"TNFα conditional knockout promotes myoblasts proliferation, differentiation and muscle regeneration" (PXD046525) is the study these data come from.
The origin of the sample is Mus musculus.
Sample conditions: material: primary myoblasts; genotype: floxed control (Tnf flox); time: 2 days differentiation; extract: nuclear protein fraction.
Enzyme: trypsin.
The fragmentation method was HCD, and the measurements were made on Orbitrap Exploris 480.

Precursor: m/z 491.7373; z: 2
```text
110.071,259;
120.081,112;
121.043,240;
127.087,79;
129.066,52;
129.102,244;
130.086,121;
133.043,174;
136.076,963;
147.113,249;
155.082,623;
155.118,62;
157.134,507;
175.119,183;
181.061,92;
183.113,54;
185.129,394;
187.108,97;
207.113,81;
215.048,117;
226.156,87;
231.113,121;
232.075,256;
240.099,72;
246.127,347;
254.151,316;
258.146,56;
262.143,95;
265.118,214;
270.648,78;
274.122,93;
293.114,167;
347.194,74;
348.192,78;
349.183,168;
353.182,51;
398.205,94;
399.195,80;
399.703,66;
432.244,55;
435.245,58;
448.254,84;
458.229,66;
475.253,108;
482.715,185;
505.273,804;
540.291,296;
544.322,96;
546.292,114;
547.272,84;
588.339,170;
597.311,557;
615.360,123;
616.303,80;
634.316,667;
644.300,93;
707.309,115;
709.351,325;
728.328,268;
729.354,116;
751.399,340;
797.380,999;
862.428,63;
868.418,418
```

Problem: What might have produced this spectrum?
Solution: CQYLQAEK 99%

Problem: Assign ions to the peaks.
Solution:
129.10,y1-H2O
130.09,y1-NH3
136.08,immonium Y
147.11,y1
215.05,b2-NH3
232.08,b2
258.15,y2-H2O
347.19,y3
458.23,y4-NH3
475.25,y4
588.34,y5
707.31,b6
751.40,y6
862.43,y7-NH3